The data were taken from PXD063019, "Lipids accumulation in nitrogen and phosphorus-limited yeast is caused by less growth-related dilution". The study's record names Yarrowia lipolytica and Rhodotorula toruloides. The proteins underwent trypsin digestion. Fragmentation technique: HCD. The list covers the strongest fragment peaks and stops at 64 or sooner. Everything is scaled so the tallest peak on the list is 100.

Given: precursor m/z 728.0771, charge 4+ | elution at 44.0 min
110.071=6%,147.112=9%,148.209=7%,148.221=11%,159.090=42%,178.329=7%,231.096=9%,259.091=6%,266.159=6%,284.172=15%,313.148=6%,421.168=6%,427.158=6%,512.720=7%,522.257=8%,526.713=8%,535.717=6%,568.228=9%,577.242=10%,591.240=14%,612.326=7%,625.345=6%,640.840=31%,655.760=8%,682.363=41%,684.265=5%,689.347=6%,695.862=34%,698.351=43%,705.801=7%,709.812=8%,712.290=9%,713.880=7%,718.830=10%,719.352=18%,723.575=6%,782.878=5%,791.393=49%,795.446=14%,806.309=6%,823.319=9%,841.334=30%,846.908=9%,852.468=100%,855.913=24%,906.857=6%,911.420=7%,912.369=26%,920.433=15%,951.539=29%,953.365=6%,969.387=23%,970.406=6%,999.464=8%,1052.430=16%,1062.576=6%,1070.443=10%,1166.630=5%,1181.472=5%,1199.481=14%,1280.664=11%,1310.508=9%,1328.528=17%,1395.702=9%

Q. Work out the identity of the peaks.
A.
110.071,immonium H
147.112,y1+
159.090,immonium W
231.096,int(TE)
259.091,int(EE)
266.159,y2-H2O+
284.172,y2+
421.168,b8++
526.713,b11-H2O++
535.717,b11++
568.228,b5+
591.240,b12-H2O++
612.326,y12++
625.345,y5+
640.840,y13++
655.760,b13-H2O++
682.363,y6+
689.347,y14-H2O++
698.351,y14++
712.290,b7+
723.575,prec-H2O++++
782.878,y15-NH3++
791.393,y15++
795.446,y7+
806.309,b15-H2O++
823.319,b8-H2O+
841.334,b8+
846.908,y16-H2O++
852.468,y8+
855.913,y16++
906.857,b18-H2O++
911.420,y17-H2O++
912.369,b9+
920.433,y17++
951.539,y9+
969.387,b10+
999.464,y19++
1052.430,b11-H2O+
1062.576,y10-NH3+
1070.443,b11+
1166.630,y11+
1181.472,b12-H2O+
1199.481,b12+
1280.664,y13+
1310.508,b13-H2O+
1328.528,b13+
1395.702,y14+

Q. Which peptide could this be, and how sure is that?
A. VEDHSGSEAGTEEWDGGSQVGLGNNLHK
Confidence: secure, 99%

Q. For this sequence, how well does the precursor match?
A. By calculation the m/z is 728.0788, which means an error of -2.3 ppm.

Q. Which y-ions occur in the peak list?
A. y1, y2, y5, y6, y7, y8, y9, y11, y12, y13, y14, y15, y16, y17 and y19.

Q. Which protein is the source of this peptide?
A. FGENESH: predicted gene_1.705 protein (FGENESH: predicted gene_1.705, A0A0K3C5B1, Rhodotorula toruloides), residues 241 to 268 (shared; other genes: 1).